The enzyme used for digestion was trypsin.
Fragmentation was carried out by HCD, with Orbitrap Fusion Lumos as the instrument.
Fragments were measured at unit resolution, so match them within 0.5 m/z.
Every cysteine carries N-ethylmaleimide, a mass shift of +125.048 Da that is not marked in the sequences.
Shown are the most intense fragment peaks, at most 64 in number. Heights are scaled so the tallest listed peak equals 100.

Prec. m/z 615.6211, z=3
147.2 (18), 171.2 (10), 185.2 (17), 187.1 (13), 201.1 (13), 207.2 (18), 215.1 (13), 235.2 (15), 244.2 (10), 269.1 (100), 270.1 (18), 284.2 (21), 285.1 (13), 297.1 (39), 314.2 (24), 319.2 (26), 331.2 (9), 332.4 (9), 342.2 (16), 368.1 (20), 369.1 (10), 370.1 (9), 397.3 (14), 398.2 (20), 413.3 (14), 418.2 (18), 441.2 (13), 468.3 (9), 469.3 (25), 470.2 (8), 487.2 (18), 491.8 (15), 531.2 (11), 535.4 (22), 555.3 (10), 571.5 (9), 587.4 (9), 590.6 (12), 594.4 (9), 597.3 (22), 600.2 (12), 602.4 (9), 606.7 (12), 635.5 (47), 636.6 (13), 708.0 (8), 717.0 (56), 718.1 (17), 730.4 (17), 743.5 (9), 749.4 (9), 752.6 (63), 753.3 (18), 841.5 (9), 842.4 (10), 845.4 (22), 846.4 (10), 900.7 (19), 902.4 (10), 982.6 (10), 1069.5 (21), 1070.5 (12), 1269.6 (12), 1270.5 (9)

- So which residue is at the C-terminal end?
  The residue is lysine (K).

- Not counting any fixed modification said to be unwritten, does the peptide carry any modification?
  Negative.

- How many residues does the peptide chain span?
  It has 16 residues.

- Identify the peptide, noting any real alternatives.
  * CIAYAESHDQALVGDK - near certain

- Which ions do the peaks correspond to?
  {"y1": 147.2, "a1": 201.1, "y2-18": 244.2, "a2": 314.2, "y3": 319.2, "b2": 342.2, "b3": 413.3, "y4": 418.2, "y9^2 or b8-18^2": 491.8, "y5": 531.2, "y10^2": 535.4, "y6": 602.4, "y12^2": 635.5, "y13-18^2": 708.0, "y13^2": 717.0, "y7": 730.4, "y14-18^2": 743.5, "y14^2": 752.6, "y8": 845.4, "y8 isotope": 846.4, "y9": 982.6, "y10": 1069.5, "y10 isotope": 1070.5, "y12": 1269.6, "y12 isotope": 1270.5}

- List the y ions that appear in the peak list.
  y1, y3, y4, y5, y6, y7, y8, y9, y10, y12, y13 and y14.

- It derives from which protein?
  1,4-alpha-glucan-branching enzyme (GBE1, Q04446, Homo sapiens), residues 473 to 488.

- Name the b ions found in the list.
  b2 and b3.